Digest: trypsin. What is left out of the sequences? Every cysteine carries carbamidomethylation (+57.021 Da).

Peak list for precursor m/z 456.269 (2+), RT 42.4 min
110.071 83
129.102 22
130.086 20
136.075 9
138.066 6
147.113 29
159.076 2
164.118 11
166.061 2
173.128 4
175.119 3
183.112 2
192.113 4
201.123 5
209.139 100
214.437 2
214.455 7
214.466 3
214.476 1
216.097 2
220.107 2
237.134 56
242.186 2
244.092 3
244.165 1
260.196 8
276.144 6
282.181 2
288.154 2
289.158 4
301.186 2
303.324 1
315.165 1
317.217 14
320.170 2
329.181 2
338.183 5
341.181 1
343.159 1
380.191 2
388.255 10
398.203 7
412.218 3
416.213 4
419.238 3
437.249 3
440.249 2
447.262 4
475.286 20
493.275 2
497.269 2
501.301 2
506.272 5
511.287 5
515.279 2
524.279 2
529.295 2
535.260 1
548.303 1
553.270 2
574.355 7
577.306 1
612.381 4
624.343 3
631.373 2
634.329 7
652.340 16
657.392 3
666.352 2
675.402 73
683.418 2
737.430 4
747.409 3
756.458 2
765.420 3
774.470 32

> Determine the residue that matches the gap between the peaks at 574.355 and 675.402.
For a gap of 101.047, the match is threonine (T), with residue mass 101.048.

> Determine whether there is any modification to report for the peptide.
The answer is yes: deamidation on N5.

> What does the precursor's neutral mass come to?
From (m/z − 1.00728) × 2 we get 910.523 Da.

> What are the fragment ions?
147.113	y1 +K
260.196	y2 +L
574.355	y5 +AN[+0.9840]K
675.402	y6 +T
774.470	y7 +V
237.134	b2 +HV
338.183	b3 +T
652.340	b6 +AN[+0.9840]K
765.420	b7 +L
129.102	y1-H2O
130.086	y1-NH3
242.186	y2-H2O
657.392	y6-H2O
756.458	y7-H2O
320.170	b3-H2O
634.329	b6-H2O
747.409	b7-H2O
209.139	a2
624.343	a6
737.430	a7
447.262	precursor-H2O(2+)
173.128	VT-CO internal
183.112	VT-H2O internal
201.123	VT internal
315.165	AN[+0.9840]K internal
416.213	TAN[+0.9840]K internal
110.071	imm. H

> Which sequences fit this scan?
HVTAN[+0.9840]KLK [very likely, 90%]

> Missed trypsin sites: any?
Cleavage did not occur after K6; the total is 1.

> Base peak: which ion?
The peak at m/z 209.139 belongs to a2, i.e. the first 2 residues (HV), charge 1+, minus CO.

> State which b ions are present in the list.
b2, b3, b6 and b7.